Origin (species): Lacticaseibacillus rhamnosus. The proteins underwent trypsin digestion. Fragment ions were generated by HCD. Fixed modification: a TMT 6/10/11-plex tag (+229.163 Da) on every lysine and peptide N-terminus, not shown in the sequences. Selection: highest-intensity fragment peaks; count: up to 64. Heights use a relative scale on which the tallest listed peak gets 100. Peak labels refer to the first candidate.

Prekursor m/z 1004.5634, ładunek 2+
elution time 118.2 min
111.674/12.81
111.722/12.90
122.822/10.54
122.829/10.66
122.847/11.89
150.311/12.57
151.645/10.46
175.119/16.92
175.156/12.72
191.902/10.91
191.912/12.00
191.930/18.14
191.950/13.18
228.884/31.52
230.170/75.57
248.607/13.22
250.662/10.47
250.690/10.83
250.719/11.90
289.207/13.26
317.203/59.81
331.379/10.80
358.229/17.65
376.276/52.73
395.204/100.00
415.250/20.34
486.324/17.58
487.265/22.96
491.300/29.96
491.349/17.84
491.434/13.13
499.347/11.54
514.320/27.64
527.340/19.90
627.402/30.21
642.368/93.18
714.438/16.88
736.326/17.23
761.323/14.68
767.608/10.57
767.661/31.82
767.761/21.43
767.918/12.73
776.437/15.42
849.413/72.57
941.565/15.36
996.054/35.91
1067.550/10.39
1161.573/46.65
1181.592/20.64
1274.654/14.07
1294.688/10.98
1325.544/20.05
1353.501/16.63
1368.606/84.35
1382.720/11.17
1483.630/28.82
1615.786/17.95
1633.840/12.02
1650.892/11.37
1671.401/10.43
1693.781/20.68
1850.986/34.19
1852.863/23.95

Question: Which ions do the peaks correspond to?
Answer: 230.170 (whole tag), 358.229 (b1), 376.276 (y1), 415.250 (b2), 486.324 (a3), 491.300 (y2), 514.320 (b3), 627.402 (b4), 714.438 (b5), 776.437 (y5), 941.565 (b7), 996.054 (p-NH3^2+), 1067.550 (y7), 1181.592 (y8), 1294.688 (y9), 1650.892 (y13)

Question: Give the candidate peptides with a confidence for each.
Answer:
1. QGVLSLNYQGLDDK - 99%

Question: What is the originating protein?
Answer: Uncharacterized protein (E6L36_04685, A0AB74IG57), residues 150 to 163 (other genes whose proteins hold it: 2).

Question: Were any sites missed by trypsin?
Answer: None present.